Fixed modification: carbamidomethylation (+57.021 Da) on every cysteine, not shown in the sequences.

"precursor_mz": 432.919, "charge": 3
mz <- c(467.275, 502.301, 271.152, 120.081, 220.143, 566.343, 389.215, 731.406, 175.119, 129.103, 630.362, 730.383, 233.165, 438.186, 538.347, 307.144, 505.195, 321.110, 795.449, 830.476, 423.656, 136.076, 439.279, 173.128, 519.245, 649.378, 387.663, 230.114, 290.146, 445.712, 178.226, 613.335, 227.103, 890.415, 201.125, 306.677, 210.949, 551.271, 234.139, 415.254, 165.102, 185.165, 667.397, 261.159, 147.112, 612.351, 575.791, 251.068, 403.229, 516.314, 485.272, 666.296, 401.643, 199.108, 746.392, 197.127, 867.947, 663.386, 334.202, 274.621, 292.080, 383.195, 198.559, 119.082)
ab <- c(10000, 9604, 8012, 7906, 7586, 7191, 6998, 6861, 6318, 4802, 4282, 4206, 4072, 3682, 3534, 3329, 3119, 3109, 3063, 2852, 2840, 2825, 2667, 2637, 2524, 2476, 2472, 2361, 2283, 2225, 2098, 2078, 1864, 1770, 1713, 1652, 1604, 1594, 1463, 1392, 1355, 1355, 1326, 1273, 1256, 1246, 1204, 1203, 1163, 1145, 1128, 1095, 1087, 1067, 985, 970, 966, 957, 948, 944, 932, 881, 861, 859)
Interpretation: RNPVVTQLVDR
Confidence: 99%
PTMs: none | Elemental formula: C55H97N19O17 | Bonds covered: 8 of 10 | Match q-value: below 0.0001 | Organism: Mus musculus | Precursor neutral mass: 1295.735 Da | Order not shown by the fragments: R1-N2, P3-V4
What each peak is: 173.128 (internal VT-CO), 175.119 (y1), 197.127 (internal PV), 201.125 (internal VT), 230.114 (internal TQ), 234.139 (b4²⁺), 271.152 (b2), 290.146 (y2), 306.677 (y5-H2O²⁺), 334.202 (b6²⁺), 389.215 (y3), 439.279 (a4), 467.275 (b4), 485.272 (y4-NH3), 502.301 (y4), 538.347 (a5), 566.343 (b5), 612.351 (y5-H2O), 613.335 (y5-NH3), 630.362 (y5), 649.378 (b6-H2O), 667.397 (b6), 731.406 (y6), 795.449 (b7), 830.476 (y7)

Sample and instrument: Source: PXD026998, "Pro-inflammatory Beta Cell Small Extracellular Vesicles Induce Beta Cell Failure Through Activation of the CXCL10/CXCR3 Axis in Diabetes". Origin (species): Mus musculus. Sample details: strain: MIN6; material: small extracellular vesicles from beta cells. Protein digestion was performed with trypsin. These are HCD spectra acquired on Orbitrap Fusion Lumos.